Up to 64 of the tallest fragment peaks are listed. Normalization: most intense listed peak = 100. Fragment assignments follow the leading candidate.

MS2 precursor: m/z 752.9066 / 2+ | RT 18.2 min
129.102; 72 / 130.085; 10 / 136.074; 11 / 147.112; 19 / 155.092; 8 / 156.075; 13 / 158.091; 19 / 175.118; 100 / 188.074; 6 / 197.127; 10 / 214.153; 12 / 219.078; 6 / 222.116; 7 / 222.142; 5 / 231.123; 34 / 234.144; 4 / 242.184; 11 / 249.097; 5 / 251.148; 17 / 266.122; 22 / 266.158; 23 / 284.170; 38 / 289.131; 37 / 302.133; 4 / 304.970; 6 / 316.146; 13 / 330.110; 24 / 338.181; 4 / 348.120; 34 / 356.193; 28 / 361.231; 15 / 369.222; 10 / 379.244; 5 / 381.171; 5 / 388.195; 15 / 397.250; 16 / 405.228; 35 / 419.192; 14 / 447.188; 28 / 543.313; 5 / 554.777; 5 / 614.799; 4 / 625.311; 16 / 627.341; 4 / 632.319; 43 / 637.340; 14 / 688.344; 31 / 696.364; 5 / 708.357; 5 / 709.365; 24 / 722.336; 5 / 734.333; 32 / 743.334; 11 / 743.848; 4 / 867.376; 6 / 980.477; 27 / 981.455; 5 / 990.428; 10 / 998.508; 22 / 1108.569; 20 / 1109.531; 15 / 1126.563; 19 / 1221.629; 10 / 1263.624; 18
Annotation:
y1 147.112
y2 284.170
y3 397.250
y5 627.341
y8 998.508
y9 1126.563
y10 1263.624
y10++ 632.319
y11++ 696.364
b2 242.184
b3 379.244
b9 1108.569
b9++ 554.777
b10 1221.629
y1-H2O 129.102
y1-NH3 130.085
y2-H2O 266.158
y9-NH3 1109.531
b3-H2O 361.231
Proposed sequence: IKHQEELTELHK (0.99)
Modified residues: none | Theoretical neutral mass: 1503.8045 Da | Precursor mass error: -3.9 ppm | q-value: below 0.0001 | From protein: Autophagy-related protein 16-1 (Atg16l1, Q8C0J2) | Taxon: Mus musculus | Precursor neutral mass: 1503.799 Da | Residues whose order the peaks leave open: E5-L7, T8-E9

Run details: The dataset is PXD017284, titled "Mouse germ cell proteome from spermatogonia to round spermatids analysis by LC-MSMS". Source organism: Mus musculus. Recorded for this sample: material: male germ cells; fraction: fraction 1. Enzymatic digestion was performed using trypsin. Setup: Q Exactive HF, HCD.